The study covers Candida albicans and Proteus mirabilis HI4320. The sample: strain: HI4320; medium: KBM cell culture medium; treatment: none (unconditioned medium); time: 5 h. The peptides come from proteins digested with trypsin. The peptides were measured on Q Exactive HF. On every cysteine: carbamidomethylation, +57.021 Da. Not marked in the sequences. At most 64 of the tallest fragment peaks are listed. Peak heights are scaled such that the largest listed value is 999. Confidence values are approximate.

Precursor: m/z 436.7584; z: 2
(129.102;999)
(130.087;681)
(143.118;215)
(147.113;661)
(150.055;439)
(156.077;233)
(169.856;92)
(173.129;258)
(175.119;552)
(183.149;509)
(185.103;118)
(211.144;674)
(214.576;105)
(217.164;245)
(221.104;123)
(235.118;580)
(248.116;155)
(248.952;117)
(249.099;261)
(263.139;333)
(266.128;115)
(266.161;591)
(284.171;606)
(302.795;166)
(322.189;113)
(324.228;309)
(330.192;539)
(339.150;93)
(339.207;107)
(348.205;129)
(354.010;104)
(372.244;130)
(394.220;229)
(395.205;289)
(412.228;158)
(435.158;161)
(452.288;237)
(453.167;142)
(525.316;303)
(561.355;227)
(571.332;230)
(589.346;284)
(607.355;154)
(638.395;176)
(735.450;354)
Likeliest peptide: HPLIQHK
Match probability: 99%
PTMs: none | Elemental formula: C40H65N13O9 | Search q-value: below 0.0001
Marked peaks:
129.102 → y1-H2O
130.087 → y1-NH3
147.113 → y1
235.118 → b2
266.161 → y2-H2O
284.171 → y2
324.228 → internal PLI
330.192 → b3-H2O
348.205 → b3
394.220 → y3-H2O
395.205 → y3-NH3
412.228 → y3
452.288 → internal PLIQ
525.316 → y4
571.332 → b5-H2O
589.346 → b5
638.395 → y5
735.450 → y6